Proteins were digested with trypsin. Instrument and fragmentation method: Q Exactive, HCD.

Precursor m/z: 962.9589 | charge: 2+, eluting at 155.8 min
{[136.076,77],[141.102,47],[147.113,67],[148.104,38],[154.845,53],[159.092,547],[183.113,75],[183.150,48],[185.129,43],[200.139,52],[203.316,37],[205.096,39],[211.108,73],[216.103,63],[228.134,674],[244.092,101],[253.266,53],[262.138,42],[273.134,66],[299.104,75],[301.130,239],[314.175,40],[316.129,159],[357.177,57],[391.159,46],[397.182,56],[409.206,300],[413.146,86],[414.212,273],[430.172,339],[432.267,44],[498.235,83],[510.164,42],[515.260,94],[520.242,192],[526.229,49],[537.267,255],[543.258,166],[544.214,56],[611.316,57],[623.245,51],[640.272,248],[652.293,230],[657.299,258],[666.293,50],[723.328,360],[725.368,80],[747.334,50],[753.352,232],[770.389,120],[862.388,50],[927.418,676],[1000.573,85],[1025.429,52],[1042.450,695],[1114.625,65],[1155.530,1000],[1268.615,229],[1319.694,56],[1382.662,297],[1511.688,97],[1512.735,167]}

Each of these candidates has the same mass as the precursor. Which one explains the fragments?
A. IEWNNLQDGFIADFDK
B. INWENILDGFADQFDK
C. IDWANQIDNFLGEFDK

Best fit: B
Matching the b and y ions to the spectrum gives 9 for A, 17 for B and 3 for C.

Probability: 0.99
Marked peaks: y1 (147.113) | W immonium (159.092) | a2 (200.139) | internal GF (205.096) | b2-NH3 (211.108) | b2 (228.134) | internal EN (244.092) | y2 (262.138) | internal NW-CO (273.134) | internal NW (301.130) | internal WE (316.129) | internal ENI (357.177) | internal DQF (391.159) | b3-NH3 (397.182) | y3 (409.206) | b3 (414.212) | internal NWE (430.172) | a4 (515.260) | y4-NH3 (520.242) | b4-NH3 (526.229) | y4 (537.267) | b4 (543.258) | internal NWEN (544.214) | b5-NH3 (640.272) | y5 (652.293) | b5 (657.299) | y6 (723.328) | b6-NH3 (753.352) | b6 (770.389) | y8 (927.418) | y9-NH3 (1025.429) | y9 (1042.450) | y10 (1155.530) | y11 (1268.615) | y12 (1382.662) | y13 (1511.688)